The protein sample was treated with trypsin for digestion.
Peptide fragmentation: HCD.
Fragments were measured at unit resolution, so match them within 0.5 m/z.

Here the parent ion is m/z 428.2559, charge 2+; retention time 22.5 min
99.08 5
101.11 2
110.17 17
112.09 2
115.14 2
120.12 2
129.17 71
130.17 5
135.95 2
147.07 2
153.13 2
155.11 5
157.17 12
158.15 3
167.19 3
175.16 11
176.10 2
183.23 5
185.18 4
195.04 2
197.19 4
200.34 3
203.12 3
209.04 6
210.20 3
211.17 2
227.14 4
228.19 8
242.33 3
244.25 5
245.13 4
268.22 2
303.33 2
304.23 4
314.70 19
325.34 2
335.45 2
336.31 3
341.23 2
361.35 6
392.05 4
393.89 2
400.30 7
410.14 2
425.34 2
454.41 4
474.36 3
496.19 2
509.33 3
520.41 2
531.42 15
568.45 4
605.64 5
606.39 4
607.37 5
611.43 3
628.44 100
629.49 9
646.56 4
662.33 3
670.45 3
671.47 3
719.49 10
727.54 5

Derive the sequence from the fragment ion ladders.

The precursor has m/z 428.2559 and charge 2+, which gives a neutral mass of 854.497 Da.

Series: y; read from: C-terminus; start: water plus a proton (19.018):
y1 175.16: +156.14 = R
y2 304.23: +129.07 = E
y3 361.35: +57.12 = G
y4 474.36: +113.01 = L/I
y5 531.42: +57.06 = G
y6 628.44: +97.02 = P
y7 727.54: +99.10 = V
Between the last y ion and the whole peptide (MH+): 127.96 = K/Q

b ladder, starting at 1.007 for a proton, read from the N-terminus:
b2 228.19: +227.18 = a gap that fits A + R, or K/Q + V, or L/I + N (order open)
b3 325.34: +97.15 = P

The matched sequence, KVPGIGER, has a theoretical mass of 854.497 Da. The ladders do not distinguish L from I or K from Q.

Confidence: 99%
Annotation: 628.44 -> y6; 314.70 -> y6++; 531.42 -> y5; 157.17 -> y1-H2O; 175.16 -> y1; 629.49 -> y6 13C; 228.19 -> b2; 361.35 -> y3; 727.54 -> y7; 304.23 -> y2; 474.36 -> y4; 200.34 -> a2; 611.43 -> y6-NH3; 325.34 -> b3; 101.11 -> a1